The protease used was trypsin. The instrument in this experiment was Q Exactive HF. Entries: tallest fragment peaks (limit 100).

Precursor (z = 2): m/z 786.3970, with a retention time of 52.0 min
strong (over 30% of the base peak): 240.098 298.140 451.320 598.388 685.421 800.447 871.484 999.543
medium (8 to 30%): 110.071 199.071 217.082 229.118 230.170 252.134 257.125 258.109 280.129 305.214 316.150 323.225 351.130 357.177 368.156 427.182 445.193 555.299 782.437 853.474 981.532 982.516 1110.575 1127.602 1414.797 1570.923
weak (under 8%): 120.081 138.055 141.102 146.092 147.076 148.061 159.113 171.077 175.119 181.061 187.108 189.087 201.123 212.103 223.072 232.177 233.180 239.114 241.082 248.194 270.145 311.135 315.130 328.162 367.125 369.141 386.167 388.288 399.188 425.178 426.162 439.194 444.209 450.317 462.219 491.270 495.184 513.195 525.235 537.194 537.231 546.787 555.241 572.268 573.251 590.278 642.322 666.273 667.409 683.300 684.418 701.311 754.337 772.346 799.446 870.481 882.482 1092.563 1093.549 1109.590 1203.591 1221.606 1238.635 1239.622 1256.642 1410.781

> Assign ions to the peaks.
451.32 → y1
598.39 → y2
685.42 → y3
800.45 → y4
871.48 → y5
999.54 → y6
1127.60 → y7
1256.64 → y8
217.08 → b2
316.15 → b3
445.19 → b4
573.25 → b5
701.31 → b6
772.35 → b7
667.41 → y3-H2O
782.44 → y4-H2O
853.47 → y5-H2O
981.53 → y6-H2O
982.52 → y6-NH3
491.27 → y6-H2O++
1109.59 → y7-H2O
1110.58 → y7-NH3
555.30 → y7-H2O++
1238.64 → y8-H2O
1239.62 → y8-NH3
199.07 → b2-H2O
298.14 → b3-H2O
427.18 → b4-H2O
555.24 → b5-H2O
683.30 → b6-H2O
754.34 → b7-H2O
189.09 → a2
159.11 → int(SV-CO)
187.11 → int(SV)
201.12 → int(VE-CO)
229.12 → int(VE)
240.10 → int(EQ-H2O)
257.13 → int(QQ)
258.11 → int(EQ)
315.13 → int(QAD)
328.16 → int(QQA)
357.18 → int(VEQ)
368.16 → int(EQQ-H2O)
386.17 → int(EQQ)
444.21 → int(SVEQ)
120.08 → imm(F)
305.21 → tag ion

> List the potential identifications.
ESVEQQADSFK[TMTpro], 99%

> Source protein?
Dynamin-like GTPase OPA1, mitochondrial (Opa1, Q2TA68), residues 558 to 568.

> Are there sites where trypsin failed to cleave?
None present.

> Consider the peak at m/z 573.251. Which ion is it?
m/z: 573.251 | Ion: b5 | Description: the first 5 residues (ESVEQ), charge 1+